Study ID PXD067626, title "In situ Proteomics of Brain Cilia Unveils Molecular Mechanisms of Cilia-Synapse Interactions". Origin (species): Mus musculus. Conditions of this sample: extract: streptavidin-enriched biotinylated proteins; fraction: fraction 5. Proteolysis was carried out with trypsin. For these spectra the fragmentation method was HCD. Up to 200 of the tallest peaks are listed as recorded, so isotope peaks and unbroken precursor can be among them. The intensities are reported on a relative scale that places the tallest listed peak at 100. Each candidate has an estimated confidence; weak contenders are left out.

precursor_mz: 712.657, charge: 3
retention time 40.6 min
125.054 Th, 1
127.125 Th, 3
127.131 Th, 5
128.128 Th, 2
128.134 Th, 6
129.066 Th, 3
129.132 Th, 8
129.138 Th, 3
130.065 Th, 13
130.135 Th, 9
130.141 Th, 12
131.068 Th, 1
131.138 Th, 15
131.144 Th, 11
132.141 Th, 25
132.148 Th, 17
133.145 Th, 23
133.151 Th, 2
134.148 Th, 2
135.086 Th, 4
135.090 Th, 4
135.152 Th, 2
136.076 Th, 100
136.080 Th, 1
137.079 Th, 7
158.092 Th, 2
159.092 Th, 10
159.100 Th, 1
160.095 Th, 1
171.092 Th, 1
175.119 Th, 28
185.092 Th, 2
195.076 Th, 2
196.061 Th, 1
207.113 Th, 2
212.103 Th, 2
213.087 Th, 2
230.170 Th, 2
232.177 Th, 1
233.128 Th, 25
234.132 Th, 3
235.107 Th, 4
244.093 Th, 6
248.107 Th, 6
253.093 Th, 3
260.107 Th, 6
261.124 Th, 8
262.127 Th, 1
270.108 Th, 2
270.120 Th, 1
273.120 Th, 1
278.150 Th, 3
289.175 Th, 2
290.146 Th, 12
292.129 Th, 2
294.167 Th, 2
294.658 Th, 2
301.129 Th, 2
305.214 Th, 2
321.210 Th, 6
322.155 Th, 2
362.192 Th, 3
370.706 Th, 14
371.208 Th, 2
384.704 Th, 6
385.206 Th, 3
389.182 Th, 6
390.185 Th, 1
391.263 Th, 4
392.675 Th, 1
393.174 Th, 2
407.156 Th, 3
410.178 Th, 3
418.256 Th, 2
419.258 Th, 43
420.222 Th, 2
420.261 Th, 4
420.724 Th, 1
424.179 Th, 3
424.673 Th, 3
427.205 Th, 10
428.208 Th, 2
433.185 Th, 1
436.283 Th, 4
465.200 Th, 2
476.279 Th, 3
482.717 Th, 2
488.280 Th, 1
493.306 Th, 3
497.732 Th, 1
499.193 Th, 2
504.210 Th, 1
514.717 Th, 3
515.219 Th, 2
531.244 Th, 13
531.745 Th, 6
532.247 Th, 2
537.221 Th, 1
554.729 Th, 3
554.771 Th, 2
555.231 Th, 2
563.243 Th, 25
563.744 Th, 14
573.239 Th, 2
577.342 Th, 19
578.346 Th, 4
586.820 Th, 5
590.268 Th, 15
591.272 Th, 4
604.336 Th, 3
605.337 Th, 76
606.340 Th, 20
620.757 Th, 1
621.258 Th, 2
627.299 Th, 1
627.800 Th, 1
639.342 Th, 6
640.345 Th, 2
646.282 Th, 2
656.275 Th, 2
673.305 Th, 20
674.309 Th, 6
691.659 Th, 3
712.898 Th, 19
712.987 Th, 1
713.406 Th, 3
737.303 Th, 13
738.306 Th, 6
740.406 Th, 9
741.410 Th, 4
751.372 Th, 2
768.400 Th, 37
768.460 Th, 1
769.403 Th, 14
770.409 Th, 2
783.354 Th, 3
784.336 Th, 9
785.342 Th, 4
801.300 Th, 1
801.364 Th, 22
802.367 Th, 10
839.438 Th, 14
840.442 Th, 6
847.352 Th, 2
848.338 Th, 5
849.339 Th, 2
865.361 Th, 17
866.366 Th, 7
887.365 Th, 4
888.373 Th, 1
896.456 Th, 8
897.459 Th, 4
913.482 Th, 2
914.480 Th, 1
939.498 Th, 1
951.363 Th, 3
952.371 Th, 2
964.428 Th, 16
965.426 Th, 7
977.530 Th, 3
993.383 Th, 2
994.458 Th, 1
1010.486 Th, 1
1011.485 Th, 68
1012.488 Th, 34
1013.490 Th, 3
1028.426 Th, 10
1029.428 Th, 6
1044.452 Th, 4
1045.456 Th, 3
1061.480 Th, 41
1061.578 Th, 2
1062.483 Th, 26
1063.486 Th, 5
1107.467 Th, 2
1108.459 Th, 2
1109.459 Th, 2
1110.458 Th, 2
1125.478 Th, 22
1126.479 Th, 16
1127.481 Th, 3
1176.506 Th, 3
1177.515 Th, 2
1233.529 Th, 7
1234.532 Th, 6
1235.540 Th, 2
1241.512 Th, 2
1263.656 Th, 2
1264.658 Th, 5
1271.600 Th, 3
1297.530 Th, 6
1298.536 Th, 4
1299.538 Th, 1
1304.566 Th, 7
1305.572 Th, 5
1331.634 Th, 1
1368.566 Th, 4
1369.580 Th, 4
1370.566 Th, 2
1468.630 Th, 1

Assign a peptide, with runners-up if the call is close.
[TMTpro]-NWYAGDPYQM[Oxidation]YHDR
Probability correct: 99%

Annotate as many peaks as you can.
127.125	reporter ion
127.131	reporter ion
128.128	reporter ion
128.134	reporter ion
129.066	int. AG
129.132	reporter ion
129.138	reporter ion
130.135	reporter ion
130.141	reporter ion
131.138	reporter ion
131.144	reporter ion
132.141	reporter ion
132.148	reporter ion
133.145	reporter ion
133.151	reporter ion
134.148	reporter ion
135.152	reporter ion
136.076	imm(Y)
137.079	imm(Y) M+1
158.092	y1-NH3
159.092	imm(W)
160.095	imm(W) M+1
175.119	y1
185.092	int. DP-CO
207.113	int. YA-CO
213.087	int. DP
233.128	int. PY-CO
234.132	int. PY-CO M+1
235.107	int. YA
244.093	int. AGD
253.093	int. HD
261.124	int. PY
262.127	int. PY M+1
270.108	int. GDP
273.120	y2-NH3
290.146	y2
292.129	int. YQ
301.129	int. YH
305.214	tag ion
389.182	int. PYQ
390.185	int. PYQ M+1
391.263	a1
407.156	int. YAGD
410.178	y3-NH3
419.258	b1
420.261	b1 M+1
424.179	y6-H2O++
424.673	y6-NH3++
427.205	y3
428.208	y3 M+1
433.185	y6++
482.717	y7-CH4SO++
504.210	int. DPYQ
514.717	y7++
515.219	y7++ M+1
531.244	y8-CH4SO++
531.745	y8-CH4SO++ M+1
532.247	y8-CH4SO++ M+2
554.729	y8-NH3++
555.231	y8-NH3++ M+1
563.243	y8++
563.744	y8++ M+1
573.239	y4-NH3
577.342	a2
578.346	a2 M+1
590.268	y4
591.272	y4 M+1
605.337	b2
606.340	b2 M+1
620.757	y9++
621.258	y9++ M+1
673.305	y5-CH4SO
674.309	y5-CH4SO M+1
737.303	y5
738.306	y5 M+1
740.406	a3
741.410	a3 M+1
751.372	b3-NH3
768.400	b3
769.403	b3 M+1
770.409	b3 M+2
801.364	y6-CH4SO
802.367	y6-CH4SO M+1
839.438	b4
840.442	b4 M+1
847.352	y6-H2O
848.338	y6-NH3
849.339	y6-NH3 M+1
865.361	y6
866.366	y6 M+1
896.456	b5
897.459	b5 M+1
964.428	y7-CH4SO
965.426	y7-CH4SO M+1
994.458	b6-NH3
1011.485	b6
1012.488	b6 M+1
1013.490	b6 M+2
1028.426	y7
1029.428	y7 M+1
1061.480	y8-CH4SO
1062.483	y8-CH4SO M+1
1063.486	y8-CH4SO M+2
1107.467	y8-H2O
1125.478	y8
1126.479	y8 M+1
1127.481	y8 M+2
1176.506	y9-CH4SO
1177.515	y9-CH4SO M+1
1233.529	y10-CH4SO
1234.532	y10-CH4SO M+1
1235.540	y10-CH4SO M+2
1271.600	b8
1297.530	y10
1298.536	y10 M+1
1299.538	y10 M+2
1304.566	y11-CH4SO
1305.572	y11-CH4SO M+1
1368.566	y11
1369.580	y11 M+1

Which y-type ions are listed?
y1, y2, y3, y4, y5, y6, y7, y8, y9, y10 and y11.

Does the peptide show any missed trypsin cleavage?
None present.

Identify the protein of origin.
Large ribosomal subunit protein bL35m (Mrpl35, Q9CQL6), residues 170 to 183.

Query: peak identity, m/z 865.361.
Peak at m/z 865.361, assigned y6: the last 6 residues (QMYHDR), charge 1+.